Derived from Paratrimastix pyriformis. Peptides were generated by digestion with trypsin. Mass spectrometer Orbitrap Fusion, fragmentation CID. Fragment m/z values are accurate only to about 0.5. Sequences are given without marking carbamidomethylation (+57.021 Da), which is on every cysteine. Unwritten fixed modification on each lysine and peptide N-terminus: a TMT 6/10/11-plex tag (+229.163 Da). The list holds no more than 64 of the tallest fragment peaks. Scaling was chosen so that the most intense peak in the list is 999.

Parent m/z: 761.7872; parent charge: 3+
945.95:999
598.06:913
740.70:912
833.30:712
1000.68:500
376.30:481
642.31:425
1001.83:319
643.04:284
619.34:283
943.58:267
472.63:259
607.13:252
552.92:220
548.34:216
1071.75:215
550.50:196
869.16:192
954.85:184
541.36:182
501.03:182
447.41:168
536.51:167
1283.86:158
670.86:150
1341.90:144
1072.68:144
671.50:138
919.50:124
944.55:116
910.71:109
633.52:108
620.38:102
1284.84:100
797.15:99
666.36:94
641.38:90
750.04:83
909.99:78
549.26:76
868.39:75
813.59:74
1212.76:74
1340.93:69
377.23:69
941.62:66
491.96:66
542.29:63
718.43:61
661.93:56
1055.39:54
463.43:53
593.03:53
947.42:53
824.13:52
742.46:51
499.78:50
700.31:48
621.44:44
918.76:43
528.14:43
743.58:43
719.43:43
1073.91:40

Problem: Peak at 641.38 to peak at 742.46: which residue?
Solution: The peaks are 101.08 apart, matching threonine (T) with residue mass 101.05.

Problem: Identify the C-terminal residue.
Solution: Lysine, symbol K.

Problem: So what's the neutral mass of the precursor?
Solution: Taking the proton mass 1.00728 off the m/z and then multiplying by 3 gives 2282.340 Da.

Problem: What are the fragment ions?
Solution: 376.30 [y1]; 377.23 [y1 13C]; 447.41 [y2]; 472.63 [y7 2+]; 501.03 [y8 2+]; 536.51 [y9 2+]; 541.36 [b9-H2O 2+]; 548.34 [y3]; 549.26 [y3 13C]; 550.50 [b9 2+]; 593.03 [y10 2+]; 598.06 [b10-H2O 2+]; 607.13 [b10 2+]; 619.34 [y4]; 620.38 [y4 13C]; 633.52 [b11-H2O 2+]; 641.38 [b4]; 642.31 [b11 2+]; 661.93 [b12-H2O 2+]; 670.86 [b12 2+]; 718.43 [y5]; 742.46 [b5]; 813.59 [b6]; 824.13 [b15-H2O 2+]; 833.30 [b15 2+]; 941.62 [b7]; 943.58 [y7]; 944.55 [y7 13C]; 945.95 [b18-H2O 2+]; 954.85 [b18 2+]; 1000.68 [y8]; 1001.83 [y8 13C]; 1071.75 [y9]; 1072.68 [y9 13C]; 1212.76 [b10]; 1283.86 [b11]; 1284.84 [b11 13C]; 1340.93 [b12]

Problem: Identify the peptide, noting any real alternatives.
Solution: AQIVTAQGTLAGPQVATAK
Probability: 99%

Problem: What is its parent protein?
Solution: Uncharacterized protein (PAPYR_757, A0ABQ8UYV0), residues 880 to 898.

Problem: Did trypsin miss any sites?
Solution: Zero.

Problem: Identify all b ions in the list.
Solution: b4, b5, b6, b7, b9, b10, b11, b12, b15 and b18.

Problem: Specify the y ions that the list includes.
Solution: y1, y2, y3, y4, y5, y7, y8, y9 and y10.